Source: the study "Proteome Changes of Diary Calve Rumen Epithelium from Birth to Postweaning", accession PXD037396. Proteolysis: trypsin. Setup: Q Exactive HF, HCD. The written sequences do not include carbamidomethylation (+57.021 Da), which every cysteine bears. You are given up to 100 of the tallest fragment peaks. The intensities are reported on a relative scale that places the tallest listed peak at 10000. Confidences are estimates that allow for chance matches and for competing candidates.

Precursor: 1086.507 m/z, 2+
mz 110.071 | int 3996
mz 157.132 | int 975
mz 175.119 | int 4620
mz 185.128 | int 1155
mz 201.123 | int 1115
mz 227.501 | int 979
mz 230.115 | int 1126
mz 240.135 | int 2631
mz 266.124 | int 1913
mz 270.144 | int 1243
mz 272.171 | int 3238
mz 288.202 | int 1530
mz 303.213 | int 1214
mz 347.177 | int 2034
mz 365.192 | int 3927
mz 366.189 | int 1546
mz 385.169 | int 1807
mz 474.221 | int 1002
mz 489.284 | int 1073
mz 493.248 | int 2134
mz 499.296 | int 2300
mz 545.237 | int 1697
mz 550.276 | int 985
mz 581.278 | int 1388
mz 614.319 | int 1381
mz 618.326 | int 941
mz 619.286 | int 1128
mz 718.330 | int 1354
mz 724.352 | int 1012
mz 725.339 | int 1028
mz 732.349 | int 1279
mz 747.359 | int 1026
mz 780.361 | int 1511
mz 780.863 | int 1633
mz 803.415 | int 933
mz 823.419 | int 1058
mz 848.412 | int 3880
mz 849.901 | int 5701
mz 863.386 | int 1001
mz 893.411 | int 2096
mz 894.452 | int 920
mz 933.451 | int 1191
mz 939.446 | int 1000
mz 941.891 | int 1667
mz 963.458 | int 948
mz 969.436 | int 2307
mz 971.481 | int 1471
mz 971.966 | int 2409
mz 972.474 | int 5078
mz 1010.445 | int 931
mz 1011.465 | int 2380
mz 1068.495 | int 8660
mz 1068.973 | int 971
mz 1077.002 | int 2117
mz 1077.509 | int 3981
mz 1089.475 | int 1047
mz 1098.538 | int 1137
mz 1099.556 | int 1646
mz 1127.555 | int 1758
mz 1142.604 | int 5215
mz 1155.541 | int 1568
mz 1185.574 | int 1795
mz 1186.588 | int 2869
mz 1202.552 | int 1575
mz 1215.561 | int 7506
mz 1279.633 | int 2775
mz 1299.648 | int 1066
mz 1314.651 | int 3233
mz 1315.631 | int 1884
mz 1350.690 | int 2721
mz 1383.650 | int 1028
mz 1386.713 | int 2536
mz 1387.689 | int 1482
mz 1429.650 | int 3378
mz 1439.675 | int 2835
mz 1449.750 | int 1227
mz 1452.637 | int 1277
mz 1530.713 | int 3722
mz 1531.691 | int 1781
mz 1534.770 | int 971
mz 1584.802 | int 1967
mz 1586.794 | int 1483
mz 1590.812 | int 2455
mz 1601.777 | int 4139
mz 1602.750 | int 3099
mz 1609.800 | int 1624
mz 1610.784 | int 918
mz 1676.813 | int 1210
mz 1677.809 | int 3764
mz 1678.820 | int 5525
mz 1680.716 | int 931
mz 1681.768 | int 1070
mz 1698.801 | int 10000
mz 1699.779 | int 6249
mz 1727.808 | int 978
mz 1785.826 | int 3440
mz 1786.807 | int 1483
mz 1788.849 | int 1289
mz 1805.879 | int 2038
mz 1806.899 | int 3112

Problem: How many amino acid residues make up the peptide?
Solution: 20 residues long.

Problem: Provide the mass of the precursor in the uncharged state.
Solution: From (m/z − 1.00728) × 2 we get 2170.999 Da.

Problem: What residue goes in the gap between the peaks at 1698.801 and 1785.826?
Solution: The two peaks differ by 87.025; this matches serine (S), residue mass 87.032.

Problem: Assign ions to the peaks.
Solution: 175.119 -> y1 | 240.135 -> b3-H2O | 270.144 -> internal-PAT | 303.213 -> y2 | 385.169 -> internal-ESPA | 474.221 -> b5 | 489.284 -> y4 | 618.326 -> y5 | 725.339 -> b8-H2O | 747.359 -> y6 | 848.412 -> y7 | 849.901 -> y15(2+) | 893.411 -> y16(2+) | 939.446 -> b10-H2O | 1011.465 -> y8 | 1068.495 -> y9 | 1077.509 -> prec-H2O(2+) | 1215.561 -> y10 | 1314.651 -> y11 | 1429.650 -> y12 | 1530.713 -> y13 | 1681.768 -> y15-NH3 | 1698.801 -> y15 | 1785.826 -> y16

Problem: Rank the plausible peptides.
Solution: GSLESPATDVFGYTEEGEKR (very strong, 99%)

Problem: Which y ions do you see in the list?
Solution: y1, y2, y4, y5, y6, y7, y8, y9, y10, y11, y12, y13, y15 and y16.